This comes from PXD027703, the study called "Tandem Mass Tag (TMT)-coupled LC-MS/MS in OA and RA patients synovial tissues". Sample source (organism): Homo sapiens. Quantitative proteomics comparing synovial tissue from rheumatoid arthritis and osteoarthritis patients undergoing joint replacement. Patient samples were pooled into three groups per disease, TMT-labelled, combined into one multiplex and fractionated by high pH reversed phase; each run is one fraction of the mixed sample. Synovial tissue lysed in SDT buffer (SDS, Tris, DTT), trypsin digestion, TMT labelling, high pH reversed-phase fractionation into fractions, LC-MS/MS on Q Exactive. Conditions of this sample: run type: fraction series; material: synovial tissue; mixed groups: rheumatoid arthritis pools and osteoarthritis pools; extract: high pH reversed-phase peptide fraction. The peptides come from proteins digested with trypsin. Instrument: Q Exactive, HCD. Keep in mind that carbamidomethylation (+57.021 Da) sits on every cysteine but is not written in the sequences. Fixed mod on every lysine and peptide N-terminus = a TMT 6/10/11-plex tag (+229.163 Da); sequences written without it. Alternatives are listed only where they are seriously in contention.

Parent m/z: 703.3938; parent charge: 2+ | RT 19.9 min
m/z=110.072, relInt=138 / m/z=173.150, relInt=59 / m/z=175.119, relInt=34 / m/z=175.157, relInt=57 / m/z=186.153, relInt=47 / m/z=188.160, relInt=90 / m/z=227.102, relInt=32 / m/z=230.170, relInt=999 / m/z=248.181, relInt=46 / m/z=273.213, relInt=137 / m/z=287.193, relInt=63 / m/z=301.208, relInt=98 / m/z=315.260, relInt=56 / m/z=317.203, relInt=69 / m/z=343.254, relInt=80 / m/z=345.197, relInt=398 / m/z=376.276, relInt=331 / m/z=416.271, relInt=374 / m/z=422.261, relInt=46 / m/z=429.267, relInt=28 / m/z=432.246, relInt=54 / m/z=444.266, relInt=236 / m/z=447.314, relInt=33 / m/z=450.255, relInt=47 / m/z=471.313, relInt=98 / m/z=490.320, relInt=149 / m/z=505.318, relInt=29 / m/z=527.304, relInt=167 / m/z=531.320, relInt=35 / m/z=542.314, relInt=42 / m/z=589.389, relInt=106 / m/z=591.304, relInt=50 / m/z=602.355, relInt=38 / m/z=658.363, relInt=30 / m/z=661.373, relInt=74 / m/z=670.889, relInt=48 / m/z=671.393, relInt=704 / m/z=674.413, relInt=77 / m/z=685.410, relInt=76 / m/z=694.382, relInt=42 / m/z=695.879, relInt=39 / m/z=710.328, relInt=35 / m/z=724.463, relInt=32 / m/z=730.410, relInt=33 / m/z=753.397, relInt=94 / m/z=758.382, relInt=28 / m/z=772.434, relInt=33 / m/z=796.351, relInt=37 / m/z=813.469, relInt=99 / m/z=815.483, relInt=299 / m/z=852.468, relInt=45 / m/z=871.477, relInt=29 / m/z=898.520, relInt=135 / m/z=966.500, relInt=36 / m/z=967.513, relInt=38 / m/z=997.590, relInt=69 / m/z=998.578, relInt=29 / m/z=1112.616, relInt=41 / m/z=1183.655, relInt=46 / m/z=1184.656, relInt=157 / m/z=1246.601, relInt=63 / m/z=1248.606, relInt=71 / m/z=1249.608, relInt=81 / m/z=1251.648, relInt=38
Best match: DVM[+15.9949]PEVNK (confidence 99%)
Modifications: oxidation on M3 | Precursor error: +3.0 ppm | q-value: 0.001 | Source protein: Glucose-6-phosphate isomerase (GPI, P06744) | Species: Homo sapiens | Measured neutral mass: 1404.773 Da | Residues whose order the peaks leave open: P4-E5
Ions assigned: 230.170 -> tag ion, 317.203 -> a1+, 345.197 -> b1+, 376.276 -> y1+, 416.271 -> a2+, 444.266 -> b2+, 490.320 -> y2+, 527.304 -> b3-CH4SO+, 589.389 -> y3+, 591.304 -> b3+, 671.393 -> p-CH4SO++, 694.382 -> p-H2O++, 753.397 -> b5-CH4SO+, 815.483 -> y5+, 852.468 -> b6-CH4SO+, 898.520 -> y6-CH4SO+, 997.590 -> y7-CH4SO+